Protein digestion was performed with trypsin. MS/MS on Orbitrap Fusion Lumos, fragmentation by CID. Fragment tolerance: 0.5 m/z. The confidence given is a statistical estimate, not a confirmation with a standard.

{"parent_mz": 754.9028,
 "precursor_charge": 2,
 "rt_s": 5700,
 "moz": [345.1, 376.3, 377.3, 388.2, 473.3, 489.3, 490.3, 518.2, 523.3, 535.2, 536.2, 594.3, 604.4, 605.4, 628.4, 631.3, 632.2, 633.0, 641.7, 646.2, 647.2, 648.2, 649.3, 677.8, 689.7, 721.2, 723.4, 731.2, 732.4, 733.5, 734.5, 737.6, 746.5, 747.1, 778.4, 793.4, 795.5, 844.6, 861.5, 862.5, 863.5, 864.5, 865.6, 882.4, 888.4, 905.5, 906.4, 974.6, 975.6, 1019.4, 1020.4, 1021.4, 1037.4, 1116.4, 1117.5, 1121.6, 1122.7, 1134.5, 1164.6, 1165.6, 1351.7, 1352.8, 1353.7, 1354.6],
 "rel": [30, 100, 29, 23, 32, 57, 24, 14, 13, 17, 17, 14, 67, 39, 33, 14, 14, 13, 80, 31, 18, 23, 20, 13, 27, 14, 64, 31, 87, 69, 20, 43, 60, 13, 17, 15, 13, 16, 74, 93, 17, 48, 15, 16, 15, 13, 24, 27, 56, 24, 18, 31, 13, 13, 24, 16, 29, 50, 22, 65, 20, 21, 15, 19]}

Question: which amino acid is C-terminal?
Lysine [K].

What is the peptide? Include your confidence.
LNC[Carbamidomethyl]FLEQDLK[TMT6plex]
Chance of being right: 0.99
Other possibilities: none close

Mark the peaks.
m/z 376.3: y1
m/z 732.4: y4
m/z 641.7: y8(2+)
m/z 861.5: y5
m/z 604.4: y3
m/z 489.3: y2
m/z 377.3: y1 isotope
m/z 974.6: y6
m/z 490.3: y2 isotope
m/z 648.2: b5
m/z 388.2: b3
m/z 535.2: b4
m/z 1121.6: y7
m/z 888.4: b7-NH3
m/z 631.3: b5-NH3
m/z 518.2: b4-NH3
m/z 905.5: b7
m/z 1116.4: b9-NH3

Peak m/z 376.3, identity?
Peak m/z 376.3 -> y1: the last residue (K), charge 1+.

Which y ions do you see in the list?
y1, y2, y3, y4, y5, y6, y7 and y8.

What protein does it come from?
Kinesin-like protein KIF11 (KIF11, P52732), residues 909 to 918.

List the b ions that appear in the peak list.
b3, b4, b5 and b7.